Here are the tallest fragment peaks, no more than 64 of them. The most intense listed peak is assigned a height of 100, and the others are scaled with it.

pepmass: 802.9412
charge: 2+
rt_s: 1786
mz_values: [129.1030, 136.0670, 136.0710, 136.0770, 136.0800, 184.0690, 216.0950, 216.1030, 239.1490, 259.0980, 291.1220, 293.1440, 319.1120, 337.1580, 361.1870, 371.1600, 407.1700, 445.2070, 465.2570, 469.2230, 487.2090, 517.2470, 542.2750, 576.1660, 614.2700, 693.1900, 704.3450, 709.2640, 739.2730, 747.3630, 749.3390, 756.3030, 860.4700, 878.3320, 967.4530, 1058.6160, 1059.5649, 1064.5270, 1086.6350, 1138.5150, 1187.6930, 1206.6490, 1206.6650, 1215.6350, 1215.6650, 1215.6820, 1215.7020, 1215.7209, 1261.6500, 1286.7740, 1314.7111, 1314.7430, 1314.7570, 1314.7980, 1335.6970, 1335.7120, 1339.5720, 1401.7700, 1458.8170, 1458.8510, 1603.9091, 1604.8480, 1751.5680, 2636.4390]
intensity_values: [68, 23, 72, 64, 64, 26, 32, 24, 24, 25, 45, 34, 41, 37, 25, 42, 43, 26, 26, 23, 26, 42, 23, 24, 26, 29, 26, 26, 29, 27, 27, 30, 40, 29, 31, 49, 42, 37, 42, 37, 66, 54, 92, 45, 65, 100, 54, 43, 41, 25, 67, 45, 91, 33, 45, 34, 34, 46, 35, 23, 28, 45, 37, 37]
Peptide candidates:
1. IGVEFGTRIIEVSGQ, almost certain
Mods: none
Molecular formula: C71H117N19O23
Error: +6.8 ppm
Share of listed intensity explained: 23%
Backbone bonds with an ion: 10 of 14
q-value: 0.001
Taxon: Homo sapiens
Measured neutral mass: 1603.868 Da
Fragment ions:
291.1220: y3
704.3450: b7
860.4700: b8
1059.5649: y10
1086.6350: b10
1187.6930: a11
1206.6490: y11
1215.6650: b11
1314.7430: b12
1335.6970: y12
1401.7700: b13
1458.8170: b14
1604.8480: p

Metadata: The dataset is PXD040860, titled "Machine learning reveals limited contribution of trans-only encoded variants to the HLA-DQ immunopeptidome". The sample analysed here came from Homo sapiens. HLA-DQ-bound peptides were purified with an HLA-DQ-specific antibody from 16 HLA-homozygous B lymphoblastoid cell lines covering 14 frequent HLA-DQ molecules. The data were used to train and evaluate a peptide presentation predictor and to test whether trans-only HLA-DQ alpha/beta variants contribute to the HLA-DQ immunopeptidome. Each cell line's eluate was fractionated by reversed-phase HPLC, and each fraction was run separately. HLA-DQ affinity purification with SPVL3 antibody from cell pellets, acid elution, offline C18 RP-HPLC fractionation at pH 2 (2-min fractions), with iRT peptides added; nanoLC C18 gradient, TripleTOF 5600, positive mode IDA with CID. Sample conditions: run type: fraction series; strain: IHW09075; material: HLA-homozygous B lymphoblastoid cells; medium: RPMI with 15% fetal bovine serum and sodium pyruvate; extract: HLA-DQ-bound peptides (SPVL3 antibody affinity eluate); fraction: RP-HPLC fraction 23. Protease digestion: not performed. The instrument was TripleTOF 5600.